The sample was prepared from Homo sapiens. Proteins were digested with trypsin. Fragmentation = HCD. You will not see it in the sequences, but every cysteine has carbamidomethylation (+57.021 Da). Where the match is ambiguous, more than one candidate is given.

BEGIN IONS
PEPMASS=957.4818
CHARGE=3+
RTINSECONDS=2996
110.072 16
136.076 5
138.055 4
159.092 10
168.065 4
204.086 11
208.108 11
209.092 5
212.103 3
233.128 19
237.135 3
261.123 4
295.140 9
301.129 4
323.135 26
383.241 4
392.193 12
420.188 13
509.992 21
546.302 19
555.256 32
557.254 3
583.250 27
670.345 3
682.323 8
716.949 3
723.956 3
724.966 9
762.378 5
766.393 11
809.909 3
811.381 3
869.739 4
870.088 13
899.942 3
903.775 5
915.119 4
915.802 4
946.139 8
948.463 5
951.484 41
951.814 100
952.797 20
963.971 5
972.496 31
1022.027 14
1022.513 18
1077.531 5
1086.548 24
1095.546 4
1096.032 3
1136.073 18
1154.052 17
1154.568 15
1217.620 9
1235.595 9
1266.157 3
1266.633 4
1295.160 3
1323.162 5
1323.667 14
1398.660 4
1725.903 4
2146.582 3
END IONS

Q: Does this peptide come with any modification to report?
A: No modification to report.

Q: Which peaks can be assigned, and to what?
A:
m/z 383.241: y3
m/z 546.302: y4
m/z 762.378: y6
m/z 948.463: y7
m/z 809.909: y13^2+
m/z 972.496: y16^2+
m/z 1022.027: y17^2+
m/z 1086.548: y18^2+
m/z 1136.073: y19^2+
m/z 1217.620: y20^2+
m/z 1266.157: y21^2+
m/z 1323.162: y23^2+
m/z 963.971: y16-17^2+
m/z 1077.531: y18-18^2+
m/z 208.108: b2-18
m/z 209.092: b2-17
m/z 323.135: b4-17
m/z 420.188: b5-17
m/z 583.250: b6-17
m/z 682.323: b7-17
m/z 1235.595: b12-17
m/z 1154.052: b21-18^2+
m/z 1154.568: b21-17^2+
m/z 951.484: parent-18^3+
m/z 951.814: parent-17^3+
m/z 212.103: PGG internal
m/z 233.128: PY-28 internal
m/z 237.135: HV internal
m/z 261.123: PY internal
m/z 301.129: YH internal
m/z 110.072: imm. H
m/z 136.076: imm. Y
m/z 159.092: imm. W
m/z 1323.667: y23^2+ isotope

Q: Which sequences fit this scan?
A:
#1 QPGGPYVEVPLDRSGIAWWTDYHVK | 99%

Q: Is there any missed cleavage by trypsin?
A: The number of missed sites is 1: after R13.

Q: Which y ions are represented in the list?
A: y3, y4, y6, y7, y13, y16, y17, y18, y19, y20, y21 and y23.